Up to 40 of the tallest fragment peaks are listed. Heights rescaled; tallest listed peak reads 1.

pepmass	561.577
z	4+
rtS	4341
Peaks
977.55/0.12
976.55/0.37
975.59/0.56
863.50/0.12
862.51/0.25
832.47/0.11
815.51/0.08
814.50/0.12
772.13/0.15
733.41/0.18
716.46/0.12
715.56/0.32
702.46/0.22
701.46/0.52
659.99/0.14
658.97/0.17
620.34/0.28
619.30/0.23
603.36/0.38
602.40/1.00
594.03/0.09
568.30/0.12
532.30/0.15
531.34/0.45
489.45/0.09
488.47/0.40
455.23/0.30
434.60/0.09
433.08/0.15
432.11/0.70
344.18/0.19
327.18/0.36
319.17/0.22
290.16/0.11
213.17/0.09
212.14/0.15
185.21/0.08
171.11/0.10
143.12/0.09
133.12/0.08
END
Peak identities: y3 (319.17); y4 (432.11); y5 (531.34); y6 (602.40); y7 (701.46); y8 (814.50); b5 (620.34); b7 (862.51); b8 (975.59); b8++ (488.47); b10++ (594.03); b11+++ (434.60); b12++ (715.56); b13++ (772.13); y4 isotope (433.08); y5 isotope (532.30); y6 isotope (603.36); y7 isotope (702.46); y8 isotope (815.51); b7 isotope (863.50); b8 isotope (976.55)
Peptide: KIHQIELIPNDQLVAVISGR
Certainty: very high
Modifications: none | Molecular formula: C100H171N29O29 | Calculated mass: 2242.2798 Da | Matched intensity: 70% | Bond coverage: 11 of 19 | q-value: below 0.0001 | Taxon: Homo sapiens | Stretches of unproven order: K1-I5, E6-L7, P9-N10, S18-R20

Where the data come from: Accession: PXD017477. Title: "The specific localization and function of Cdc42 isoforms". The origin of the sample is Homo sapiens. Recorded for this sample: strain: HEK; material: cell lysate; extract: GFP-Trap immunoprecipitation, on-bead trypsin/LysC digest; time: 2 days after transfection. Digestion was done with trypsin. Acquisition details: instrument Orbitrap Fusion, fragmentation HCD. Fragment m/z values are accurate only to about 0.5.